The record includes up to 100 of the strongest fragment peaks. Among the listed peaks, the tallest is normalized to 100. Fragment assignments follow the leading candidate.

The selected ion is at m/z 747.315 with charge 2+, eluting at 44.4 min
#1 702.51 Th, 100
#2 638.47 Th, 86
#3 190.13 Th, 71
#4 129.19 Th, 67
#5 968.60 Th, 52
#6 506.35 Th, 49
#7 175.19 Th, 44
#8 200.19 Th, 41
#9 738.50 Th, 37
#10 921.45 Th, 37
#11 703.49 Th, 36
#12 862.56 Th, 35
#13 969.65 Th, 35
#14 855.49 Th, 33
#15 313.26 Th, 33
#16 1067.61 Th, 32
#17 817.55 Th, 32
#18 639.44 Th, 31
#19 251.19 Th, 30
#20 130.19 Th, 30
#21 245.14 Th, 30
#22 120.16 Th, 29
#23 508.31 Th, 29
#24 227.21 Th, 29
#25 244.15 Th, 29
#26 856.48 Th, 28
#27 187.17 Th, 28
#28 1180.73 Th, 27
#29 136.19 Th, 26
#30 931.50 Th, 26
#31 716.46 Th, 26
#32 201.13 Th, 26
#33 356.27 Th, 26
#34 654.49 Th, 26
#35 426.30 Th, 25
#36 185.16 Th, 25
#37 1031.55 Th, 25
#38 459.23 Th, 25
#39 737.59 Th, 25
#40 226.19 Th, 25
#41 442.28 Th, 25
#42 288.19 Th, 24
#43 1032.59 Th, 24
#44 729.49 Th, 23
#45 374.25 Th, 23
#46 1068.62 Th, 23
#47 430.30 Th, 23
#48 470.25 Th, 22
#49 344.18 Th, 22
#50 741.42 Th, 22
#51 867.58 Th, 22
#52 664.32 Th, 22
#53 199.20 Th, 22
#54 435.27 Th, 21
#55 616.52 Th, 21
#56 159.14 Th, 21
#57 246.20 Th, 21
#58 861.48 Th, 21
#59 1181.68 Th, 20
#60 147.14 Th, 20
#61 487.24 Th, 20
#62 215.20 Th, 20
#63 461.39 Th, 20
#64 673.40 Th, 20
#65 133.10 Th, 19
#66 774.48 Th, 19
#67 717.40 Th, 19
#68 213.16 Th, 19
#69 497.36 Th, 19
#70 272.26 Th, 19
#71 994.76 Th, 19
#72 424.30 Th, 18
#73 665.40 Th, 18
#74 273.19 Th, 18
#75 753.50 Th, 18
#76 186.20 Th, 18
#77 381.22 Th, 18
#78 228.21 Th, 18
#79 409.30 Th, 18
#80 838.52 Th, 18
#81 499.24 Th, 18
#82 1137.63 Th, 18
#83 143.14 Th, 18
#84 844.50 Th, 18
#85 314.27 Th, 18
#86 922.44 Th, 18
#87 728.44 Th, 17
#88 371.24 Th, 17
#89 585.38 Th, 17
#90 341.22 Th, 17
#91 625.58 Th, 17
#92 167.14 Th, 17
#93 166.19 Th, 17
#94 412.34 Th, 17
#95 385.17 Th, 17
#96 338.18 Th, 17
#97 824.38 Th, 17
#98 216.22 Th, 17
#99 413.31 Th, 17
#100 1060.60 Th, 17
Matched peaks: 175.19 y1 | 190.13 b1 | 288.19 y2 | 409.30 y7^2+ | 435.27 y3 | 506.35 y4 | 702.51 y6 | 703.49 y6 13C | 738.50 precursor-H2O^2+ | 817.55 y7 | 931.50 y8 | 1060.60 y9
First choice: [Acetyl]-M[Oxidation]EDENDPVAM[Oxidation]LR [90%]
PTMs: acetylation on the N-terminus, oxidation on M1 and oxidation on M10; Molecular formula: C59H96N16O25S2; Cleavages seen: 9 of 11; Observed mass: 1492.615 Da

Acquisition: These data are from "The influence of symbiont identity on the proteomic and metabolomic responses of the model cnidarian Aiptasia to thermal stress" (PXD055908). This one is from Exaiptasia diaphana. Conditions of this sample: material: host tissue fraction (symbionts removed). Digestion was done with trypsin. How were the spectra acquired? On Orbitrap Fusion Lumos, using HCD. Expect fragment mass errors of up to 0.5 m/z.